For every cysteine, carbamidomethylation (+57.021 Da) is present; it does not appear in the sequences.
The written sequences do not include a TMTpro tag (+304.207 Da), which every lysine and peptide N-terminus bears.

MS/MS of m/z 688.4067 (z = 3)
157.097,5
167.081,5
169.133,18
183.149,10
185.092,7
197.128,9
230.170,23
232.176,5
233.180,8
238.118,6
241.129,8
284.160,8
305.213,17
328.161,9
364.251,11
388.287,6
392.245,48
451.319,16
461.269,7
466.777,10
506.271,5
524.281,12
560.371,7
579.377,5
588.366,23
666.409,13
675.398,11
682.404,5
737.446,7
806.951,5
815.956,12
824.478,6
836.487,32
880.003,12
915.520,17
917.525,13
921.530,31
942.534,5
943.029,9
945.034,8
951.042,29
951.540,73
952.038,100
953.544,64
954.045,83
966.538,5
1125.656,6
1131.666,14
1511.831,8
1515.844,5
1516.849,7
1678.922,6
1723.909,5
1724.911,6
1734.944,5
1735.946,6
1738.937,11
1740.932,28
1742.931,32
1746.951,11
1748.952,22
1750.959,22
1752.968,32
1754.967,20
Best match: SPVSTRPLPSASQK - 0.99
Chemical formula: C78[13C]14H157N21[15N]4O27 | Error: -2.4 ppm | Backbone bonds with an ion: 10 of 13 | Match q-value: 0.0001 | Taxon: Homo sapiens | Precursor neutral mass: 2062.198 Da
Fragment matches: 284.160 [internal PVS], 305.213 [cleaved tag], 364.251 [a1], 392.245 [b1], 451.319 [y1], 461.269 [y6^2+], 466.777 [b6^2+], 560.371 [a3], 579.377 [y2], 588.366 [b3], 666.409 [y3], 675.398 [b4], 682.404 [parent-H2O^3+], 737.446 [y4], 806.951 [b13^2+], 824.478 [y5], 836.487 [y13^2+], 915.520 [b6-NH3], 921.530 [y6], 1125.656 [b8-NH3], 1131.666 [y8]

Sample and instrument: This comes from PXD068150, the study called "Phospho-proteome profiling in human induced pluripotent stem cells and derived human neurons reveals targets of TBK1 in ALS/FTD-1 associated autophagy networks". This one is from Homo sapiens. Sample details: method: TMTpro 18-plex, Orbitrap HCD MS2. Protease: trypsin. Which fragmentation method? HCD.